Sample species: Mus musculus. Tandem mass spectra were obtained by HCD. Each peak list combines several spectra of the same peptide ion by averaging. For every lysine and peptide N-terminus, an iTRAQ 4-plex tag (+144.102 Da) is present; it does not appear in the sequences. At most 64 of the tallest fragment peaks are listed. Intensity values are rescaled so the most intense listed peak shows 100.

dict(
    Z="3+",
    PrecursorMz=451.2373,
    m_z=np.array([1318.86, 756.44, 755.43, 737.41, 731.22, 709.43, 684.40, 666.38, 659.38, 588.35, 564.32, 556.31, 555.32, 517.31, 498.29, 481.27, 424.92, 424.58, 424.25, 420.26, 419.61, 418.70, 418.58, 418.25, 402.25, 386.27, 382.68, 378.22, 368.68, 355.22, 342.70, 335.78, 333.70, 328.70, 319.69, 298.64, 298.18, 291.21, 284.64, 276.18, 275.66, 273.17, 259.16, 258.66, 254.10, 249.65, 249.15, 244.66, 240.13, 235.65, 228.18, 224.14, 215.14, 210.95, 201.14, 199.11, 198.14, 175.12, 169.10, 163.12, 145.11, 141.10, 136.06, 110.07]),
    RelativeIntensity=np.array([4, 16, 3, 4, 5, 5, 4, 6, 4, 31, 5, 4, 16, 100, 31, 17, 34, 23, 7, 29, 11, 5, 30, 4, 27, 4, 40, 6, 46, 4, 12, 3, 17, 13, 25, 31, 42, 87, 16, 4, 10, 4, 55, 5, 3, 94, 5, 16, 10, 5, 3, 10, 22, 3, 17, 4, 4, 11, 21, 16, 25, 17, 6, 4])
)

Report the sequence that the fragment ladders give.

For precursor m/z 451.2373 and charge 3+: neutral mass 1350.690 Da.

Here is the y series, read from the C-terminus and starting from water plus a proton (19.018):
y1 291.21: +272.19 = K(+144.10)
y2 420.26: +129.05 = E
y3 517.31: +97.05 = P
y4 588.35: +71.04 = A
y5 659.38: +71.03 = A
y6 756.44: +97.06 = P
Last y -> MH+ (whole peptide): 595.26 = an unresolved gap

Sequence with mass gaps: [595.26 Da]PAAPEK.

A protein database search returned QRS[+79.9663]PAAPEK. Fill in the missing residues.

Gap 595.26 -> [+144.1021]-QRS[+79.9663] (595.260)
Peptide mass: 1350.690 Da (calculated).

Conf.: 99%
Labelled peaks: 141.10 (int. PA-CO); 145.11 (cleaved tag); 169.10 (int. PA); 215.14 (b2++); 240.13 (int. PAA); 249.65 (b3-H3PO4++); 259.16 (y3++); 273.17 (b1+); 291.21 (y1+); 298.18 (b4-H3PO4++); 298.64 (b3++); 333.70 (b5-H3PO4++); 382.68 (b5++); 402.25 (y2-H2O+); 418.58 (precursor-H3PO4+++); 420.26 (y2+); 498.29 (b3-H3PO4+); 517.31 (y3+); 588.35 (y4+); 659.38 (y5+); 666.38 (b5-H3PO4+); 737.41 (b6-H3PO4+); 756.44 (y6+)